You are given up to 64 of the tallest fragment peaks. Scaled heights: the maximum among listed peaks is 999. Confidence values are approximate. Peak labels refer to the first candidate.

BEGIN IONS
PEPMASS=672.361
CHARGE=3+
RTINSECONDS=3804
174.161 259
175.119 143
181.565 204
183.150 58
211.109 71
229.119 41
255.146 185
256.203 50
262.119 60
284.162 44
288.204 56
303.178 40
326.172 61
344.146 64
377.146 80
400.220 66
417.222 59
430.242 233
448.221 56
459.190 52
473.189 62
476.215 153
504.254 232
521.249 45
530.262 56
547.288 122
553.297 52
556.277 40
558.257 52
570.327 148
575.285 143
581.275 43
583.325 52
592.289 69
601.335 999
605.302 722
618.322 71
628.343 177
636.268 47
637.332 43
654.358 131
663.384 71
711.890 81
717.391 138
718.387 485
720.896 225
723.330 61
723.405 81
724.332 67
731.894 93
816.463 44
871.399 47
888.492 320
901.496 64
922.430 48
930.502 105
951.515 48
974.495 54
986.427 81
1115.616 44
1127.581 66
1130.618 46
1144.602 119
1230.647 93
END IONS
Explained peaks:
- 175.119: y1
- 303.178: y2
- 326.172: int(PLD)
- 377.146: int(DFN)
- 417.222: y3
- 448.221: a4
- 459.190: b4-NH3
- 476.215: b4
- 504.254: y4
- 547.288: a5
- 553.297: int(PLDGK[+42.0106])
- 558.257: b5-NH3
- 575.285: b5
- 605.302: y5
- 711.890: y12-H2O++
- 718.387: y6
- 720.896: y12++
- 723.405: int(PLDGK[+42.0106]K[+42.0106])
- 888.492: y7
- 1115.616: y9
- 1127.581: b10
- 1230.647: y10
Assignment: VDFNVPLDGK[+42.0106]K[+42.0106]ITSNQR
Certainty: 90%
Monoisotopic mass: 2014.0484 Da; Matched intensity: 43%; Bond coverage: 11 of 16; Source protein: Phosphoglycerate kinase (PGK1, P00560); Location: 23-39; Neutral mass: 2014.061 Da

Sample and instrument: The biological source of the sample is Saccharomyces cerevisiae. Conditions of this sample: material: cells; medium: medium lacking leucine and uracil. Digested with trypsin. Data were collected with HCD fragmentation on Orbitrap Eclipse.